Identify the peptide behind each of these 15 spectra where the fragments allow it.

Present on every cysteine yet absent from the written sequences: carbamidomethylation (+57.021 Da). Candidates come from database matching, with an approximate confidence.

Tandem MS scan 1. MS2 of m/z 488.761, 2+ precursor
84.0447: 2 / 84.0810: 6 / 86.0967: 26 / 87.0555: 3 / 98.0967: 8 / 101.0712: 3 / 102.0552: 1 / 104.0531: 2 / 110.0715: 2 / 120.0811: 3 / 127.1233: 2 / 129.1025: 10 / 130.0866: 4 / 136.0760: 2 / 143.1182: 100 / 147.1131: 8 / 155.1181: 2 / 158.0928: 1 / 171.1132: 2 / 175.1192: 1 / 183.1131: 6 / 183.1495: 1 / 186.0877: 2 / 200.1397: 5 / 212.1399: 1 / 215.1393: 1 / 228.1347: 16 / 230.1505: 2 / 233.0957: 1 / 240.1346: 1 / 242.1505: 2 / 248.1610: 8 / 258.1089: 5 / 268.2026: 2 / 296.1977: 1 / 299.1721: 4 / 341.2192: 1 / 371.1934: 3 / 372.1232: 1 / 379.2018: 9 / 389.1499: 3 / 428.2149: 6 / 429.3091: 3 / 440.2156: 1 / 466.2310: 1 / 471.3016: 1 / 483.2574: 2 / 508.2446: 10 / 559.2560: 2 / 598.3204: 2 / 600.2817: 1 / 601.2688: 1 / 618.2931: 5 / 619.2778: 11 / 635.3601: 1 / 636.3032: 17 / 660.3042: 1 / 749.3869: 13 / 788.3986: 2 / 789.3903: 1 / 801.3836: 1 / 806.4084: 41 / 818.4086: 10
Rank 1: (+42.01)-KGLGM(+15.99)GEVK
ID confidence: confident
Modified residues: acetylation on the N-terminus and oxidation on M5
Elemental formula: C41H73N11O14S
Bond coverage: 4 of 8
Order not fixed by the main ion series: G4-V8
Assignments: y1 147.1131 | y6 636.3032 | y7 749.3869 | y8 806.4084 | b1 171.1132 | b2 228.1347 | b3 341.2192 | y1-H2O 129.1025 | y1-NH3 130.0866 | y6-H2O 618.2931 | y6-NH3 619.2778 | y8-H2O 788.3986 | y8-NH3 789.3903 | a1 143.1182 | a2 200.1397 | immonium E-H2O 84.0447 | immonium K-NH3 84.0810 | immonium L/I 86.0967 | immonium E 102.0552 | immonium M 104.0531

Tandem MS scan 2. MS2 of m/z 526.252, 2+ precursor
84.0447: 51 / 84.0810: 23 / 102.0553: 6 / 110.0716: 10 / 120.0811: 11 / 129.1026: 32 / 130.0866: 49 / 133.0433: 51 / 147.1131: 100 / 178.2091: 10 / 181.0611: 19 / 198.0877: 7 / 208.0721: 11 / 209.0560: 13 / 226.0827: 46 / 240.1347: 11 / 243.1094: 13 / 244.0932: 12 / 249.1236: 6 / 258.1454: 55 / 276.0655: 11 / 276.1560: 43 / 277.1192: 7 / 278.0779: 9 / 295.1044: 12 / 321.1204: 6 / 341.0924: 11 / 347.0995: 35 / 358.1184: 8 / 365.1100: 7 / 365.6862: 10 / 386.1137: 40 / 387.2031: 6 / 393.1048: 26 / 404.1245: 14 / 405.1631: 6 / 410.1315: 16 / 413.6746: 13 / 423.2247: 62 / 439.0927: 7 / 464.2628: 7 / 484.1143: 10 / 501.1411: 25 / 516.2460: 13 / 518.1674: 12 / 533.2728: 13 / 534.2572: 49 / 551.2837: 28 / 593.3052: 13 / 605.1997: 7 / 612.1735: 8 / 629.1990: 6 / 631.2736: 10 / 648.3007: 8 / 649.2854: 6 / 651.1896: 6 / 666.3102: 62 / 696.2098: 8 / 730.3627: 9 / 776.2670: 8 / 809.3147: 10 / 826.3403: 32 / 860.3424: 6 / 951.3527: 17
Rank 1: (+42.01)-S(+79.97)KYKFEK
ID confidence: leaning
Competing matches: (+42.01)-SKY(+79.97)KFEK (doubtful)
Assignments for the first candidate: y1 147.1131 | y2 276.1560 | y3 423.2247 | y1-H2O 129.1026 | y1-NH3 130.0866 | y2-H2O 258.1454 | b2-H3PO4 240.1347 | immonium E-H2O 84.0447 | immonium K-NH3 84.0810 | immonium E 102.0553 | immonium F 120.0811

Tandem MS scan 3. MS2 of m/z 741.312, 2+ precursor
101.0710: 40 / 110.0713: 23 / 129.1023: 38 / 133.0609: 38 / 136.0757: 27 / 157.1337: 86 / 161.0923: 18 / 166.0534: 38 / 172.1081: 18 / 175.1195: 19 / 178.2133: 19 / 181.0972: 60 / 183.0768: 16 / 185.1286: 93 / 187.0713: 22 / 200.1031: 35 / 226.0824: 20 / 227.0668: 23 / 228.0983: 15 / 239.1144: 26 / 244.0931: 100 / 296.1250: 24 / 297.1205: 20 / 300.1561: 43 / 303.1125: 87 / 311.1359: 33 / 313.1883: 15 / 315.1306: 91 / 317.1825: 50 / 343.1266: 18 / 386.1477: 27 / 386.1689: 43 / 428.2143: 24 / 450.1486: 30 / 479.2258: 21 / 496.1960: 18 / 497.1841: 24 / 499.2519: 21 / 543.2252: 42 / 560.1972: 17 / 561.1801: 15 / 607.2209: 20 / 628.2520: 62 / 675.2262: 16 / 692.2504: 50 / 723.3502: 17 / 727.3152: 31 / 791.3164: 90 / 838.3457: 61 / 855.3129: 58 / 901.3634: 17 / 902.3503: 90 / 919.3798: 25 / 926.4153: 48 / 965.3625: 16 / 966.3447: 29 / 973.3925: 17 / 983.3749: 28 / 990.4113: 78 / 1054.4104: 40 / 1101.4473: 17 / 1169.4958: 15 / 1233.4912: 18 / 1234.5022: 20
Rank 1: IADQAQYNQM(+15.99)HM(+15.99)
ID confidence: confident
Modified residues: oxidation on M10 and oxidation on M12
Elemental formula: C60H92N18O22S2
Bond coverage: 9 of 11
Order not fixed by the main ion series: I1-A2, N8-Q9
Assignments: y1 166.0534 | y2 303.1125 | y3 450.1486 | y5 692.2504 | y6 855.3129 | y7 983.3749 | y8 1054.4104 | b2 185.1286 | b3 300.1561 | b4 428.2143 | b5 499.2519 | y2-CH4SO 239.1144 | y3-CH4SO 386.1477 | y4-H2O 560.1972 | y4-NH3 561.1801 | y5-CH4SO 628.2520 | y5-NH3 675.2262 | y6-CH4SO 791.3164 | y7-CH4SO 919.3798 | y7-NH3 966.3447 | y8-CH4SO 990.4113 | y10-CH4SO 1233.4912 | a2 157.1337 | ADQ internal 315.1306 | ADQA internal 386.1689 | immonium Q 101.0710 | immonium H 110.0713 | immonium Y 136.0757 | y10-CH4SO 13C 1234.5022

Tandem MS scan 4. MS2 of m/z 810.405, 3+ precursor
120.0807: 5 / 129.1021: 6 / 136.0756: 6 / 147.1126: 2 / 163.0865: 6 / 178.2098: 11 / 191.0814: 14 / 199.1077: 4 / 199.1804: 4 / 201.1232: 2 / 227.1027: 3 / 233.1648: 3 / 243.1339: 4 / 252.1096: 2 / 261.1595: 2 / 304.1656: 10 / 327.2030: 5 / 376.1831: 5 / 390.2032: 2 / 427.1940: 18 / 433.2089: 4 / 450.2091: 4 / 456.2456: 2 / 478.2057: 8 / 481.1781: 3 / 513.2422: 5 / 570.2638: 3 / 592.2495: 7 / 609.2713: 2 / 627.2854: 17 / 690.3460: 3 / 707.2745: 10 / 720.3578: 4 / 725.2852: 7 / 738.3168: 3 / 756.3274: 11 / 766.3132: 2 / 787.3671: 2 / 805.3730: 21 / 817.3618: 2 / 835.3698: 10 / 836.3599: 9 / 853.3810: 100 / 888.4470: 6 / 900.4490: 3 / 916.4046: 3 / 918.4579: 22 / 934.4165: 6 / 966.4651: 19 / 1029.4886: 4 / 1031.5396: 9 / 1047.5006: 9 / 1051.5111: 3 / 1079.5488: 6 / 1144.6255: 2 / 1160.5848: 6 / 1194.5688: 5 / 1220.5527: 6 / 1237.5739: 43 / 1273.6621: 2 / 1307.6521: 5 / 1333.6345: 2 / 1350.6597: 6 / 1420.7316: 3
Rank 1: (+42.01)-FIEPTKEYADLIIPEGGHNDK via the M+1 peak
ID confidence: confident
Modified residues: acetylation on the N-terminus
Elemental formula: C110H166N26O36
Bond coverage: 10 of 20
Order not fixed by the main ion series: F1-A9, D10-L11, N19-D20
Assignments: y1 147.1126 | y3 376.1831 | y4 513.2422 | y5 570.2638 | y6 627.2854 | y7 756.3274 | y8 853.3810 | y8^2 427.1940 | y9 966.4651 | y10 1079.5488 | y12 1307.6521 | y1-H2O 129.1021 | y6-H2O 609.2713 | y7-H2O 738.3168 | y8-H2O 835.3698 | y8-NH3 836.3599 | PT internal 199.1077 | EP internal 227.1027 | IE internal 243.1339 | HN internal 252.1096 | PTK internal 327.2030 | EPTK internal 456.2456 | PEGGH internal 478.2057 | PEGGHN internal 592.2495 | PTKEYA internal 690.3460 | immonium F 120.0807 | immonium Y 136.0756

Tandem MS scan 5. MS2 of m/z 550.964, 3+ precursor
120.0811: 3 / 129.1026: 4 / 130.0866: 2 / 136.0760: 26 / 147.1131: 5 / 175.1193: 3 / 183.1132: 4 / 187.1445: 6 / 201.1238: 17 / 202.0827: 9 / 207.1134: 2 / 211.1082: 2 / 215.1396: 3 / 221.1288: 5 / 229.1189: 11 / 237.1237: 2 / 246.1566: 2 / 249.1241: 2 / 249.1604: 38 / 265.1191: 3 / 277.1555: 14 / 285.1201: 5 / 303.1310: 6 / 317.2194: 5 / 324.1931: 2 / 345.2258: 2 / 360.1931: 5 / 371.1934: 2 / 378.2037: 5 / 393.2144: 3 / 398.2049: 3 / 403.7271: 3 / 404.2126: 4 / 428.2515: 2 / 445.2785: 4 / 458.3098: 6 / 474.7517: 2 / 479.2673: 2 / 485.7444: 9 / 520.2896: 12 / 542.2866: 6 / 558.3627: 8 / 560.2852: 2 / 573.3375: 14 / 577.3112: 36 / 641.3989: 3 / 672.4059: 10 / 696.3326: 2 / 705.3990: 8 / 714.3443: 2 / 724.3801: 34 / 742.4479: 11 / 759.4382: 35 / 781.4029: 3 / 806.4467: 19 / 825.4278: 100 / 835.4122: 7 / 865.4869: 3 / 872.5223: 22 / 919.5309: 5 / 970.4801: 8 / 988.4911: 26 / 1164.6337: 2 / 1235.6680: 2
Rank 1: unassigned

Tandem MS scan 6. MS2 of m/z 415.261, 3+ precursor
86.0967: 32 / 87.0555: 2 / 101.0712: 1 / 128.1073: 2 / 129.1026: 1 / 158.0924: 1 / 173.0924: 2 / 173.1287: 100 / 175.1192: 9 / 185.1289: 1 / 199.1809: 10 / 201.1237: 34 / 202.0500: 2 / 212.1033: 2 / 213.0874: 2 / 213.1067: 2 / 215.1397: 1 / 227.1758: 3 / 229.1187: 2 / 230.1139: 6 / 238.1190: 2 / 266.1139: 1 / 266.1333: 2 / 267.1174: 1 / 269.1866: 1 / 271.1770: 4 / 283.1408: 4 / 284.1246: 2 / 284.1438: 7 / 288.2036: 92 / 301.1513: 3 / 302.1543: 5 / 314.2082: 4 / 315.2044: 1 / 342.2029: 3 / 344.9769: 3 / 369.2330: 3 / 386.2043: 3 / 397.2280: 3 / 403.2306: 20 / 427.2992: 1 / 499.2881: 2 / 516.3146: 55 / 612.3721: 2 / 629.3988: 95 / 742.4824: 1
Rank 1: GTISKKIIN(+0.98)IR
ID confidence: confident
Modified residues: deamidation on N9
Elemental formula: C55H102N16O16
Bond coverage: 5 of 10
Order not fixed by the main ion series: G1-K6
Assignments: y1 175.1192 | y2 288.2036 | y3 403.2306 | y4 516.3146 | y5 629.3988 | y5^2 315.2044 | y1-NH3 158.0924 | y2-NH3 271.1770 | y3-NH3 386.2043 | y4-NH3 499.2881 | y5-NH3 612.3721 | IS-CO internal 173.1287 | II-CO internal 199.1809 | IS internal 201.1237 | TI internal 215.1397 | II internal 227.1758 | IN(+0.98) internal 229.1187 | IIN(+0.98) internal 342.2029 | immonium L/I 86.0967

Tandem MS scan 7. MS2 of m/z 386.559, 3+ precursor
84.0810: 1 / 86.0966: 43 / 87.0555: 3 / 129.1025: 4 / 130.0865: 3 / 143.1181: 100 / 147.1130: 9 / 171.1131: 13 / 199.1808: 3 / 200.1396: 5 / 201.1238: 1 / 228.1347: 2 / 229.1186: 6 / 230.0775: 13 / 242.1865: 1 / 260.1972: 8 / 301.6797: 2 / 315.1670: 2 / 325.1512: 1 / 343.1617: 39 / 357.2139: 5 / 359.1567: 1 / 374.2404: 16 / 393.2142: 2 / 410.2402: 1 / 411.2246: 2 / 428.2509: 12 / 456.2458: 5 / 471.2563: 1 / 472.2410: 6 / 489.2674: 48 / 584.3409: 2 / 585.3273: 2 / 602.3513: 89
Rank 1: no confident match

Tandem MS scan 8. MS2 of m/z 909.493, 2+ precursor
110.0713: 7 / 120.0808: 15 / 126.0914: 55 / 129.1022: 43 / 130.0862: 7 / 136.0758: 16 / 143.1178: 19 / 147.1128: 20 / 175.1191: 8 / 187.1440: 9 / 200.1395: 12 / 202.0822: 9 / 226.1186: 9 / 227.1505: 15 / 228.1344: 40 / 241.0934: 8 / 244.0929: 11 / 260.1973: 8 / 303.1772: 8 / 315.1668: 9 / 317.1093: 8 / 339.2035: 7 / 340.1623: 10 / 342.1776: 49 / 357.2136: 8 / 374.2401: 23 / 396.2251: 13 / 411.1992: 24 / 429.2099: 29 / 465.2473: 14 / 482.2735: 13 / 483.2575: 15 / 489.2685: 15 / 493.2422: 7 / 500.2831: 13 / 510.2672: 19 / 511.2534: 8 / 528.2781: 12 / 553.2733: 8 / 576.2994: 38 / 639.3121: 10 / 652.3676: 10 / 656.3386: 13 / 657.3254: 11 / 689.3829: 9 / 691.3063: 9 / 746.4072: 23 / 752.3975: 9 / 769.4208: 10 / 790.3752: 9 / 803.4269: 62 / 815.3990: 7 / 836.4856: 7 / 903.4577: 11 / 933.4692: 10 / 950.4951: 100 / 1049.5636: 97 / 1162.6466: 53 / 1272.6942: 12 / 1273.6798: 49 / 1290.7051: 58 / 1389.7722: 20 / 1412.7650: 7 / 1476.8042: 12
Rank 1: (+42.01)-KGNSVQIVFGGLSDNIK
ID confidence: confident
Modified residues: acetylation on the N-terminus
Elemental formula: C80H132N22O26
Bond coverage: 15 of 16
Order not fixed by the main ion series: K1-G2
Assignments: y1 147.1128 | y2 260.1973 | y3 374.2401 | y4 489.2685 | y5 576.2994 | y6 689.3829 | y7 746.4072 | y8 803.4269 | y9 950.4951 | y10 1049.5636 | y11 1162.6466 | y12 1290.7051 | y13 1389.7722 | y14 1476.8042 | b2 228.1344 | b3 342.1776 | b4 429.2099 | b5 528.2781 | b6 656.3386 | b7 769.4208 | y1-H2O 129.1022 | y1-NH3 130.0862 | y3-NH3 357.2136 | y9-NH3 933.4692 | y12-H2O 1272.6942 | y12-NH3 1273.6798 | b4-H2O 411.1992 | b5-H2O 510.2672 | b5-NH3 511.2534 | b6-NH3 639.3121 | b7-NH3 752.3975 | a1 143.1178 | a2 200.1395 | a5 500.2831 | NS internal 202.0822 | SVQ internal 315.1668 | SDN internal 317.1093 | immonium F 120.0808

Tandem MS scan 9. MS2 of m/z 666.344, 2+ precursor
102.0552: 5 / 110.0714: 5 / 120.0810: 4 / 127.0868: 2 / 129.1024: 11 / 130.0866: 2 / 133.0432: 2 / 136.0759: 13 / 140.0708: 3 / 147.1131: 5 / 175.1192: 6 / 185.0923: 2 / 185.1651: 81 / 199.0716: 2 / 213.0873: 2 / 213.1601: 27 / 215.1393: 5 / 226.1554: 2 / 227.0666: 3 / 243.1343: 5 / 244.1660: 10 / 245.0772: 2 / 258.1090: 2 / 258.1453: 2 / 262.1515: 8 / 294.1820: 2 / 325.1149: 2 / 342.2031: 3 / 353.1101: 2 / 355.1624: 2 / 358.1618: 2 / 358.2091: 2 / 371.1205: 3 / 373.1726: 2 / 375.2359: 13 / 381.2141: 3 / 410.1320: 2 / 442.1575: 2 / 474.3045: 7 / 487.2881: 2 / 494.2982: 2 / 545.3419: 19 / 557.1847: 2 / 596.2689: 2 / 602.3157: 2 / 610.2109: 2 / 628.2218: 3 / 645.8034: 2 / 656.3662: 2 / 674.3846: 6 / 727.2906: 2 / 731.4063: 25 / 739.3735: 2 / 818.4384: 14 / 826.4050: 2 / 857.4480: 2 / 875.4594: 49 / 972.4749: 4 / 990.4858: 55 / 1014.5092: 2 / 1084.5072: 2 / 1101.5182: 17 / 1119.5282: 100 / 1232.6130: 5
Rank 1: VIEN(+0.98)ENKEIN(+0.98)K
ID confidence: fairly confident
Modified residues: deamidation on N4 and deamidation on N10
Elemental formula: C56H94N14O23
Bond coverage: 7 of 10
Order not fixed by the main ion series: E5-E8
Assignments: y1 147.1131 | y2 262.1515 | y3 375.2359 | y7 875.4594 | y8 990.4858 | y9 1119.5282 | y10 1232.6130 | b2 213.1601 | b3 342.2031 | y1-H2O 129.1024 | y1-NH3 130.0866 | y3-NH3 358.2091 | y7-H2O 857.4480 | y8-H2O 972.4749 | y9-H2O 1101.5182 | a2 185.1651 | IE-CO internal 215.1393 | EN(+0.98)-H2O internal 227.0666 | IE internal 243.1343 | EN(+0.98) internal 245.0772 | KE internal 258.1453 | IEN(+0.98) internal 358.1618 | immonium E 102.0552

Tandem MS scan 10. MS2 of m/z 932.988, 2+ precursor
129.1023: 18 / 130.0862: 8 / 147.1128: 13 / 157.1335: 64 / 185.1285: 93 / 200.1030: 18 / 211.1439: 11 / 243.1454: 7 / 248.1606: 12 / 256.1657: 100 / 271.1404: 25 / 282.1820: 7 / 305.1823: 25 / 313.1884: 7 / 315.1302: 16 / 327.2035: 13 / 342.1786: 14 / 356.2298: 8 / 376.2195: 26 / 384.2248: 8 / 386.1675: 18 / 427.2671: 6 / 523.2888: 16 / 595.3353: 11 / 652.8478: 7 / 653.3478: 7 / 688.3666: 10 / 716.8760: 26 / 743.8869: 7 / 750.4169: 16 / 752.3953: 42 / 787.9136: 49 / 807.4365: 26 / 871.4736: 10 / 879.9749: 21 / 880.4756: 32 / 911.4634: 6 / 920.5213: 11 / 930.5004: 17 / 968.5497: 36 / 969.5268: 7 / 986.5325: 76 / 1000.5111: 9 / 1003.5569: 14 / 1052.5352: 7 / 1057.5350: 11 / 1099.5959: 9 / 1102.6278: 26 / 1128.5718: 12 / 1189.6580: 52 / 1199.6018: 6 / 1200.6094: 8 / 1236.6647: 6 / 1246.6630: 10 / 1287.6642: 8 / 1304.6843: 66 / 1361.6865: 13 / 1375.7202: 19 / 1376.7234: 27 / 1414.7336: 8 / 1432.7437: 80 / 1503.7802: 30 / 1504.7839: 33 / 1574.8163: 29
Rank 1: no confident match

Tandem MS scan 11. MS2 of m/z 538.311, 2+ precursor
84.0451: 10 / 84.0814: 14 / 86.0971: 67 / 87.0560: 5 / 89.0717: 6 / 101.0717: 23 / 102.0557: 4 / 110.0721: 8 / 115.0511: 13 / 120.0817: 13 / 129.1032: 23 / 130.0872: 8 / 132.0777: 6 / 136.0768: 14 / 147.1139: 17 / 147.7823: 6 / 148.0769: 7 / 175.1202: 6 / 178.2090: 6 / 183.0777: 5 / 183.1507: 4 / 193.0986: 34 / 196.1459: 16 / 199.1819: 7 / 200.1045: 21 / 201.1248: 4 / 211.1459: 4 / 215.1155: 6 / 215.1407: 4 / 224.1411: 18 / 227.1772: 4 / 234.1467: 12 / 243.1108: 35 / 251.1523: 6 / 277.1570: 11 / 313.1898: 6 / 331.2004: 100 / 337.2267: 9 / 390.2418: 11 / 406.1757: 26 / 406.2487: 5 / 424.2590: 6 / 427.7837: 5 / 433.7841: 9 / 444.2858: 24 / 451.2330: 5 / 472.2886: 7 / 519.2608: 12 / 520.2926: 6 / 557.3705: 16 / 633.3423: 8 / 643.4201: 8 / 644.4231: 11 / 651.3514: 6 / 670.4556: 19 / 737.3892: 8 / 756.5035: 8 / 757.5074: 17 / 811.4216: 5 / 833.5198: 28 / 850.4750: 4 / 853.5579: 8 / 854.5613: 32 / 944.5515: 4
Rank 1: (+42.01)-AQ(+0.98)YLIIPSK
ID confidence: tentative
Competing matches: (+42.01)-AQYLIIPSK via the M+1 peak (doubtful)
Assignments for the first candidate: y1 147.1139 | y2 234.1467 | y3 331.2004 | y4 444.2858 | y5 557.3705 | y6 670.4556 | y7 833.5198 | y1-H2O 129.1032 | y1-NH3 130.0872 | y3-H2O 313.1898 | y8-H2O 944.5515 | IP-CO internal 183.1507 | LI-CO internal 199.1819 | IP internal 211.1459 | LI internal 227.1772 | YL internal 277.1570 | YLI internal 390.2418 | immonium K-NH3 84.0814 | immonium L/I 86.0971 | immonium Y 136.0768

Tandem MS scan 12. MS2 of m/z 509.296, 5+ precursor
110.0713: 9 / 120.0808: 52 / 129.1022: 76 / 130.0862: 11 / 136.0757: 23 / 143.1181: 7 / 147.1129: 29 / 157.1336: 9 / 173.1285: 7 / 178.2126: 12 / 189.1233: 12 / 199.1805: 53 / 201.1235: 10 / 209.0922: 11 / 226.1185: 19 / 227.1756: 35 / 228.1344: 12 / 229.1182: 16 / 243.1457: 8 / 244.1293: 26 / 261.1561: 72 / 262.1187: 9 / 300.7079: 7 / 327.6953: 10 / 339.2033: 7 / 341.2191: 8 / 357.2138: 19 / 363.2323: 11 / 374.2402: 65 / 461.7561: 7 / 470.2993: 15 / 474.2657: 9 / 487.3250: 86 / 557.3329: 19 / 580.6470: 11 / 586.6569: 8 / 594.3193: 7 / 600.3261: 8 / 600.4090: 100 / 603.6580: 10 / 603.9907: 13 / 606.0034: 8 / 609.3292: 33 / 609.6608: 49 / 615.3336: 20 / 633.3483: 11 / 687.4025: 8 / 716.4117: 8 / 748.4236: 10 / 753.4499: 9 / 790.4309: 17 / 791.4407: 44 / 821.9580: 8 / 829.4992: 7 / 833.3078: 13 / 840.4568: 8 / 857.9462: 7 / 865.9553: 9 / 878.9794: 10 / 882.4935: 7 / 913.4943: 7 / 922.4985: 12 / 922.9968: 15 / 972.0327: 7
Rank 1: no reliable match

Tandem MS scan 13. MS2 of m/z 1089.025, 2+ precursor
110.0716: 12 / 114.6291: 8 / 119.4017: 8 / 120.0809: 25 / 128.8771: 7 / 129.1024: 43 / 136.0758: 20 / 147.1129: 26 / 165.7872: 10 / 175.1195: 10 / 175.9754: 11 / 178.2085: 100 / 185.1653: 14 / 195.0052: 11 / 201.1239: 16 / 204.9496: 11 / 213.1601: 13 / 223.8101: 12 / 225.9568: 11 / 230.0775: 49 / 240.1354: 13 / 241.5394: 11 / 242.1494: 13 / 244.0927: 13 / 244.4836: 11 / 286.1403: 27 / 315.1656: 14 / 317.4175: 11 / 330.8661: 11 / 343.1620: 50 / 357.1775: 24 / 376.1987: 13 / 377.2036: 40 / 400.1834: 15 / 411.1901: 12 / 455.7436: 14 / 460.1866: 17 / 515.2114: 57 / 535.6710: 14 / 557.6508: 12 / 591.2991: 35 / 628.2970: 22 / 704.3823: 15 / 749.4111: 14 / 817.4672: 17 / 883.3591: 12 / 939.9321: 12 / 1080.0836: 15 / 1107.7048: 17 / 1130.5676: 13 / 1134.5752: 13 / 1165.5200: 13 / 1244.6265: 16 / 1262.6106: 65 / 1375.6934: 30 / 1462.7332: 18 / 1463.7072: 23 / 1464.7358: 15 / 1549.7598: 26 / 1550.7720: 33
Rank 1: unknown

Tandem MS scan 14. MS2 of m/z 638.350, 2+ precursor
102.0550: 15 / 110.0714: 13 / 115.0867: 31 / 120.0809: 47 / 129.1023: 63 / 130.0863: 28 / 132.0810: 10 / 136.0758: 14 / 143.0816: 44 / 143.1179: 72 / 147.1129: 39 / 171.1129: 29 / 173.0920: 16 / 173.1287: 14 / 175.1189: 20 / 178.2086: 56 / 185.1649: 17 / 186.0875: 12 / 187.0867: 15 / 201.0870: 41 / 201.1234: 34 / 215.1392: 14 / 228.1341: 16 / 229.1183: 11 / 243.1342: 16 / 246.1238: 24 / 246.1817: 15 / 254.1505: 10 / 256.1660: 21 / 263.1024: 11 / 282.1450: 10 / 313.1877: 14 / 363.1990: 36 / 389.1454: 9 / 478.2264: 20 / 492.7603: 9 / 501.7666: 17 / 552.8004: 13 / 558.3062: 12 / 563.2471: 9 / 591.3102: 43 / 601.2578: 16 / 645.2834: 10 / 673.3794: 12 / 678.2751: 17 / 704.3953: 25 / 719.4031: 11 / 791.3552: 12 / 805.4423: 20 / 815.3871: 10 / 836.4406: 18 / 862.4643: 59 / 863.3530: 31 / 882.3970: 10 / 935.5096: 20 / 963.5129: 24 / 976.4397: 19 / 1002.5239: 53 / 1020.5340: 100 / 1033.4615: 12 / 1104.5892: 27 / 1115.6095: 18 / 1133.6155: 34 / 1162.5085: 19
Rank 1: (+42.01)-VIGTGTILDTSR via the M+1 peak
ID confidence: fairly confident
Modified residues: acetylation on the N-terminus
Elemental formula: C54H95N15O20
Bond coverage: 10 of 11
Order not fixed by the main ion series: T10-S11
Assignments: y1 175.1189 | y3 363.1990 | y4 478.2264 | y5 591.3102 | y6 704.3953 | y7 805.4423 | y8 862.4643 | y9 963.5129 | y10 1020.5340 | y11 1133.6155 | y10-H2O 1002.5239 | y10-H2O^2 501.7666 | y11-H2O 1115.6095 | y11-H2O^2 558.3062

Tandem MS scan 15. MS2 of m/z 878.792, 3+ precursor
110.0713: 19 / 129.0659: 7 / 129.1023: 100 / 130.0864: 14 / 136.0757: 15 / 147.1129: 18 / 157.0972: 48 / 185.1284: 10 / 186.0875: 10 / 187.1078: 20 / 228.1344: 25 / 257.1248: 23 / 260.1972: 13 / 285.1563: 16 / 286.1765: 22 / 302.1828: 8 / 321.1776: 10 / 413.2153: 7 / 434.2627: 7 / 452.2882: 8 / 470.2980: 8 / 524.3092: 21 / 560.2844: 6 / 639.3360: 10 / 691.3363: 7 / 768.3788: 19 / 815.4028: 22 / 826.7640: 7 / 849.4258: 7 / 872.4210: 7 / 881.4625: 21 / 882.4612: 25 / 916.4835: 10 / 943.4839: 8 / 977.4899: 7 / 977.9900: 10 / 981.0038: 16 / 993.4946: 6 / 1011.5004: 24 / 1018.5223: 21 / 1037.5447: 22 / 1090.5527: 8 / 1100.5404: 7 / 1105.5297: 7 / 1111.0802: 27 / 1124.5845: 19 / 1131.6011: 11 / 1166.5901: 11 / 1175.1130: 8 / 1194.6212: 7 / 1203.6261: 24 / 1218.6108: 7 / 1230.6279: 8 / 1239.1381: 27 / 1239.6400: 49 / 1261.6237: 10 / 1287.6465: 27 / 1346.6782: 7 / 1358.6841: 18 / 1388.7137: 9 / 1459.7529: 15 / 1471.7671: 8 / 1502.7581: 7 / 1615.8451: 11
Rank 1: (+42.01)-IAGQ(+0.98)FLETSRDIQLHLEDTYLK via the M+1 peak
ID confidence: tentative
Competing matches: (+42.01)-IAGQFLETSRDIQLHLEDTYLK via the M+2 peak (tentative)
Assignments for the first candidate: y1 147.1129 | y2 260.1972 | y4 524.3092 | y5 639.3360 | y6 768.3788 | y7 881.4625 | y8 1018.5223 | y9 1131.6011 | y15^2 916.4835 | y16^2 981.0038 | y17^2 1037.5447 | y18^2 1111.0802 | y21^2 1239.6400 | y21^3 826.7640 | b13 1502.7581 | b14 1615.8451 | y1-H2O 129.1023 | y1-NH3 130.0864 | y19-H2O^2 1166.5901 | y21-H2O^2 1230.6279 | immonium H 110.0713 | immonium Y 136.0757 | y7 13C 882.4612

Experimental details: Taxon: Borreliella burgdorferi.